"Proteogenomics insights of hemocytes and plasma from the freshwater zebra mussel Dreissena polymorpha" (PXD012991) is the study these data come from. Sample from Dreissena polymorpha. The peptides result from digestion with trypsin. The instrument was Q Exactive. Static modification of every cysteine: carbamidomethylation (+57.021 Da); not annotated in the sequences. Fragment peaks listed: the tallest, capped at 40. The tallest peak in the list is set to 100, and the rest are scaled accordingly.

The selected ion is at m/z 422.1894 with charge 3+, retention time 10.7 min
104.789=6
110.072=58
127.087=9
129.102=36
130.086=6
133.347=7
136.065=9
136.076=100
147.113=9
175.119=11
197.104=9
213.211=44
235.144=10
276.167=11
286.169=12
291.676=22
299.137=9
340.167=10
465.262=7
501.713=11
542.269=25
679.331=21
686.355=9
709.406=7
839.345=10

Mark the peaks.
110.072 imm H | 136.076 imm Y | 175.119 y1 | 235.144 a2 | 276.167 y2 | 340.167 y5²⁺ | 501.713 y7²⁺ | 542.269 y4 | 679.331 y5

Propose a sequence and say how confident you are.
1. VYYCHHETR	99%

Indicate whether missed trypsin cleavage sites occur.
Zero missed sites.

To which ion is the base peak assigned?
m/z 136.076: imm Y, the immonium ion of tyrosine.